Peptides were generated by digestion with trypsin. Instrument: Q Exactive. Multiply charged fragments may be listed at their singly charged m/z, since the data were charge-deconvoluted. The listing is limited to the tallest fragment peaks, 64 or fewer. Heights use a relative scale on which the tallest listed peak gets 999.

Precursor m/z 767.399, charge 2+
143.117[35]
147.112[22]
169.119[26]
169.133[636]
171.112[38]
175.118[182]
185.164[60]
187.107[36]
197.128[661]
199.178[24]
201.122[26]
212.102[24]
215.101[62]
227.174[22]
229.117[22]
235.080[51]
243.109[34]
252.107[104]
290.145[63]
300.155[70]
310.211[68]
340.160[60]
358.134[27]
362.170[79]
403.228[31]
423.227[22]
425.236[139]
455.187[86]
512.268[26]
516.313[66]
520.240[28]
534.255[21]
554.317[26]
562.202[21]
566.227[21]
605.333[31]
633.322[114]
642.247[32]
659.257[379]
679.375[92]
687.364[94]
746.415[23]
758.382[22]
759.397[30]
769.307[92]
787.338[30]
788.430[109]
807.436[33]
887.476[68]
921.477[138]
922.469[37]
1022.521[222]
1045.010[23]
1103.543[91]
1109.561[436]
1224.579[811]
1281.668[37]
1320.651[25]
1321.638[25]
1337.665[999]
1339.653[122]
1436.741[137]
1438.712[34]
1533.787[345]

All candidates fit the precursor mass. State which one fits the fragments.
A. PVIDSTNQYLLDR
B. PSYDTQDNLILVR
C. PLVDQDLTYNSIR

A

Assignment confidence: very strong, 99%
Annotation:
ion	m/z
a2	169.133
y1	175.118
b2	197.128
int LL-28	199.178
int ID-28	201.122
int LL	227.174
int ID	229.117
int NQ	243.109
y2	290.145
b3	310.211
y3	403.228
b4	425.236
b5	512.268
y4	516.313
y5	679.375
p-18(2+)	758.382
y6	807.436
y7	921.477
y8	1022.521
y9	1109.561
y10	1224.579
y11-17	1320.651
y11	1337.665
y12	1436.741
p	1533.787